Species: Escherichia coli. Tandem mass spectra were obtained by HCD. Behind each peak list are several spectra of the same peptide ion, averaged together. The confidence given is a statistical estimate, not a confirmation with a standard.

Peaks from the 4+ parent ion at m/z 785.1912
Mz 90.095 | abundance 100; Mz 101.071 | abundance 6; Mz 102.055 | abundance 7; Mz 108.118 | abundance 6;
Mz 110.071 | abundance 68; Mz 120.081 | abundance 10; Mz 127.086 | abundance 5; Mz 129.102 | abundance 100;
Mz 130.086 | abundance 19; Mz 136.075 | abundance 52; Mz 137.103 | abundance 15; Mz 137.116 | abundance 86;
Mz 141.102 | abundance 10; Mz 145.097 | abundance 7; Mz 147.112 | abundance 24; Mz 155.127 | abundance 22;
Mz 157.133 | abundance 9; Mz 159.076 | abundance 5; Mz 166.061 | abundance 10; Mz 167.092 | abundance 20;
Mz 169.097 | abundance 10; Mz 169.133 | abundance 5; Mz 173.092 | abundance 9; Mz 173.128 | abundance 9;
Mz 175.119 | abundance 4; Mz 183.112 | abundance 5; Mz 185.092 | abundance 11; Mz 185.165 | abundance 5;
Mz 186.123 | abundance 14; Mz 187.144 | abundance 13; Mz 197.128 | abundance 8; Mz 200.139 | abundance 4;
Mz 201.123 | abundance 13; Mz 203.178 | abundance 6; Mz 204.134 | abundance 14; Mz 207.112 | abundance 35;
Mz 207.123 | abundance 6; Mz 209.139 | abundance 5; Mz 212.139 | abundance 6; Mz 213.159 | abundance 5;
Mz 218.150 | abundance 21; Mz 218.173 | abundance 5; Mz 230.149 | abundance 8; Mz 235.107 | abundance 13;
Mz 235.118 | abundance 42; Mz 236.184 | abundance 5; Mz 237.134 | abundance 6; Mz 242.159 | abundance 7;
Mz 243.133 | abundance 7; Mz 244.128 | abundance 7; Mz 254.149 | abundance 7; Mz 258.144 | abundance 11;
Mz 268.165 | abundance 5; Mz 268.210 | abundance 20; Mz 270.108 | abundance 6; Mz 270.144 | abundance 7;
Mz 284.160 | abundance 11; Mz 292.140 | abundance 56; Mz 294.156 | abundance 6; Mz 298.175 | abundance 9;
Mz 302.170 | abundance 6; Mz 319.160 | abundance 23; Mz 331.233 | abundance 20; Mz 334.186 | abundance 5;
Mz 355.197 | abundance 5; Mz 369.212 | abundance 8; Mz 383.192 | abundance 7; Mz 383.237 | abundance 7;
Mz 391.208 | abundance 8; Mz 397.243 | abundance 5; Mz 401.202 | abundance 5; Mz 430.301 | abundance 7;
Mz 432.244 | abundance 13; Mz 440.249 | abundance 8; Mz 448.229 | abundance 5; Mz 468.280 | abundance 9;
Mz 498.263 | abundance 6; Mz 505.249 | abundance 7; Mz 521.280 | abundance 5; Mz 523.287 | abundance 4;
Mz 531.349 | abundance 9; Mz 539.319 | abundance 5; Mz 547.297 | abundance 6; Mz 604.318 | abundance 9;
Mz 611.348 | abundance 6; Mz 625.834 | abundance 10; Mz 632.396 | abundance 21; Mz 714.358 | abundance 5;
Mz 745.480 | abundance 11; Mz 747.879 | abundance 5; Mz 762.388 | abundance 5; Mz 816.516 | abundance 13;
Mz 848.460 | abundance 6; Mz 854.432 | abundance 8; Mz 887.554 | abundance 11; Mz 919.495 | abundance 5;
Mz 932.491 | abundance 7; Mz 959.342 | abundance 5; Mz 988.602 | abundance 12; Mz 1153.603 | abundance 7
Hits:
1) T[Carbamidomethyl]KPHVNVGTIGHVDHGKTTLTAAITTVLAK	90%
Modifications: carbamidomethylation on T1
Chemical formula: C138H233N41O42
Explained intensity: 32%
Fragment assignments: 147.11 -> y1 +K, 218.15 -> y2 +A, 331.23 -> y3 +L, 430.30 -> y4 +V, 531.35 -> y5 +T, 632.40 -> y6 +T, 745.48 -> y7 +I, 816.52 -> y8 +A, 887.55 -> y9 +A, 988.60 -> y10 +T, 521.28 -> b4, 129.10 -> y1-18, 130.09 -> y1-17, 200.14 -> y2-18, 201.12 -> y2-17, 270.14 -> b2-17, 244.13 -> TAA internal, 258.14 -> VGT internal, 284.16 -> TTV-18 internal, 294.16 -> GHV internal, 302.17 -> TTV internal, 334.19 -> PHV internal, 448.23 -> PHVN internal, 547.30 -> PHVNV internal, 604.32 -> PHVNVG internal, 110.07 -> H immonium